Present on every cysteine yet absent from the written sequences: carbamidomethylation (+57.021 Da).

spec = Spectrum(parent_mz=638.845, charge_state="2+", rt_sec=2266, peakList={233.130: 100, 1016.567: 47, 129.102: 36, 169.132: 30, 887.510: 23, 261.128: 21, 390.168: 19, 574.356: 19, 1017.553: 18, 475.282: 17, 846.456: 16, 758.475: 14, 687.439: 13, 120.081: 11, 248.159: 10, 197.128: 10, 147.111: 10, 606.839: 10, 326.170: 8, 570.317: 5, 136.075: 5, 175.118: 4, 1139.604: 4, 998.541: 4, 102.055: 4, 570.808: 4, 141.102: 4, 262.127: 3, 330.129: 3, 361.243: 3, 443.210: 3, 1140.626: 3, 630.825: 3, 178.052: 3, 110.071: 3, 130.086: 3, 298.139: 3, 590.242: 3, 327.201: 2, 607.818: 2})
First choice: M(+15.99)IEEAIVNLTK [0.99]
PTMs: oxidation on M1
Matched intensity: 76%
Bond coverage: 9 of 10
Marked peaks: 102.06 [immonium E] | 129.10 [y1-H2O] | 130.09 [y1-NH3] | 147.11 [y1] | 197.13 [b2-CH4SO] | 233.13 [a2] | 248.16 [y2] | 261.13 [b2] | 326.17 [b3-CH4SO] | 327.20 [int IVN] | 330.13 [int EEA] | 361.24 [y3] | 390.17 [b3] | 443.21 [int IEEA] | 475.28 [y4] | 574.36 [y5] | 590.24 [b5] | 606.84 [prec-CH4SO^2+] | 687.44 [y6] | 758.48 [y7] | 887.51 [y8] | 998.54 [y9-H2O] | 1016.57 [y9]

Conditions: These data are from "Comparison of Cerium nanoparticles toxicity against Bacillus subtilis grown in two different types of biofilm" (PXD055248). Species: Bacillus subtilis. The study compares the proteome of Bacillus subtilis grown in two biofilm modes, pellicle biofilm and swarming, and the bacterial response to cerium oxide and SiO2 nanoparticles at high and low concentrations in each mode. Shotgun proteomics was used to find differences linked to growth mode, such as sporulation, and to nanoparticle exposure, such as iron homeostasis. The protease here was trypsin. Which instrument? Q Exactive.